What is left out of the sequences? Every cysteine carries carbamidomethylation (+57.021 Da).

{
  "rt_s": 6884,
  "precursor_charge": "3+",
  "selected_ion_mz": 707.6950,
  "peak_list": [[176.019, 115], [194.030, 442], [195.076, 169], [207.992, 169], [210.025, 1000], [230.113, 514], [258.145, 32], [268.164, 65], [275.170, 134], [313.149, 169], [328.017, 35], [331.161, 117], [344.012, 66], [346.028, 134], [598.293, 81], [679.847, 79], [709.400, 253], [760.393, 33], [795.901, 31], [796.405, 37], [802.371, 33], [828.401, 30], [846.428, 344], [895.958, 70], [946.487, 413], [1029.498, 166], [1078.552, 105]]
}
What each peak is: [(230.11, "b2"), (258.15, "y2-NH3"), (275.17, "y2"), (313.15, "b3-H2O"), (331.16, "b3"), (598.29, "y5"), (760.39, "y13²⁺"), (795.90, "y14²⁺"), (796.41, "y14²⁺ isotope"), (828.40, "y7"), (846.43, "y15²⁺"), (895.96, "y16²⁺"), (946.49, "y17²⁺"), (1078.55, "y9")]
Best match: TQTVTAIEQAHLMVHADQK
Confidence: 99%
Lower-ranked matches: none in contention
Modifications: none | Formula: C90H149N27O30S | Matched intensity: 44% | Cleavages seen: 9 of 18 | Organism: Pseudomonas putida

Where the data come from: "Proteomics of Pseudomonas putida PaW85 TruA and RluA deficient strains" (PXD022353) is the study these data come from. The biological source of the sample is Pseudomonas putida KT2440. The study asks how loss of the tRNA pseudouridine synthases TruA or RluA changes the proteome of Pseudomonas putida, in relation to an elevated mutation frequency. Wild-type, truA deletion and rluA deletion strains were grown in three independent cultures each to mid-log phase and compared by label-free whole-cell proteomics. The sample: strain: PaW85 (KT2440 isogenic); material: whole cells; genotype: wild type; medium: M9 glucose + casamino acids; time: mid-log phase. Proteolysis was carried out with trypsin. The instrument used was LTQ Orbitrap XL.